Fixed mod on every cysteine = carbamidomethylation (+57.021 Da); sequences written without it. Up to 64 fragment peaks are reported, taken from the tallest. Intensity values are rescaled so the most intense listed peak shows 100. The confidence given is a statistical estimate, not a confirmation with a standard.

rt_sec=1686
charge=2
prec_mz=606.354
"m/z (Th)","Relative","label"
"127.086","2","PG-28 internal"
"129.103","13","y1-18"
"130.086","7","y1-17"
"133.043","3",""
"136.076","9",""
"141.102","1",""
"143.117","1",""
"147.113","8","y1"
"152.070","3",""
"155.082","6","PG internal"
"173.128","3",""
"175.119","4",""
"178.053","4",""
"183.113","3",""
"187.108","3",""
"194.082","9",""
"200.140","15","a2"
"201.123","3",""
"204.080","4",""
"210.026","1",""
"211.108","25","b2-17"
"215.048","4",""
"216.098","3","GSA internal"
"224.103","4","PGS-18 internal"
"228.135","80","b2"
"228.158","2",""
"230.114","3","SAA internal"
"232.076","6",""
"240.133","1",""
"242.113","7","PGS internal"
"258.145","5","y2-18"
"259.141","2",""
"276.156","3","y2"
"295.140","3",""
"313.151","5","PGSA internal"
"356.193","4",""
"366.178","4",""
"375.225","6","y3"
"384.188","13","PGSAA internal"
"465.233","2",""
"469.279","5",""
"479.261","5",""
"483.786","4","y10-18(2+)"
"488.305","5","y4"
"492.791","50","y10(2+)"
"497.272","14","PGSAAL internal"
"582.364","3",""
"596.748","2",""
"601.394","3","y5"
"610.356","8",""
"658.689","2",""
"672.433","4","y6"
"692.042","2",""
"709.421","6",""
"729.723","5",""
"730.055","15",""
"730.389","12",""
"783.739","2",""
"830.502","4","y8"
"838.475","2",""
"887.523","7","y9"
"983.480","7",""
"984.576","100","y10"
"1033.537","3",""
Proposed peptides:
1. VQPGSAALIVEK, 99%
Formula: C54H94N14O17 | Calculated mass: 1210.6921 Da | Intensity explained: 72% | Backbone bonds with an ion: 9 of 11 | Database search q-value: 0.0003 | Protein match: Profilin-1 (proA, P26199)

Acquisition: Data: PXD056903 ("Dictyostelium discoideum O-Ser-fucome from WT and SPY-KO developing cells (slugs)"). The origin of the sample is Dictyostelium discoideum. Recorded for this sample: strain: AX3; genotype: wild type; treatment: immunoprecipitation with anti-O-Ser-fucose antibody; extract: anti-FOS immunoprecipitate. The protein sample was treated with trypsin for digestion. The instrument in this experiment was Q Exactive Plus; ions were fragmented by HCD.